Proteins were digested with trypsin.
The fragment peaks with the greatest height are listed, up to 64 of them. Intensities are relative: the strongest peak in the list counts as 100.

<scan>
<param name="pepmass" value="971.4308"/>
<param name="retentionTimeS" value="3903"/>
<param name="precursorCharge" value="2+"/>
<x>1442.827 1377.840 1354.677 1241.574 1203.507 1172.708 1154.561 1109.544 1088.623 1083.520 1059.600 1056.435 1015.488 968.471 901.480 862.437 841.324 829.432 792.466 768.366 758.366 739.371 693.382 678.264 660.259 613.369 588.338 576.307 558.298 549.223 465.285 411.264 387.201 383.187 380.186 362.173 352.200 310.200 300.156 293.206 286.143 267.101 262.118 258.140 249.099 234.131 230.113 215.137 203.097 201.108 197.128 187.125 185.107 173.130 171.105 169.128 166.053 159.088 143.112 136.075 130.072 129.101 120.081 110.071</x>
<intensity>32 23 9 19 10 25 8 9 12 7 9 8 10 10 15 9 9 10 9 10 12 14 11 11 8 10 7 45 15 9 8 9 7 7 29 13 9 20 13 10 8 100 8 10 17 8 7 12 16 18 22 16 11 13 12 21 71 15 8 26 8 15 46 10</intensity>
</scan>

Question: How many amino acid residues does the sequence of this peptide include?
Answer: Its length is 17 residues.

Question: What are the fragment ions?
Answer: {"166.053": "y1", "267.101": "y2", "380.186": "y3", "576.307": "y5", "739.371": "y6", "549.223": "b6", "678.264": "b7", "841.324": "b8", "1056.435": "b10", "1203.507": "b11", "362.173": "y3-H2O", "558.298": "y5-H2O", "1083.520": "y9-H2O", "660.259": "b7-H2O", "197.128": "internal PV", "230.113": "internal SAA", "411.264": "internal PVLT", "120.081": "immonium F", "136.075": "immonium Y"}

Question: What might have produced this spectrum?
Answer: FGDSAAEYQSFYPVLTM(ox) 99%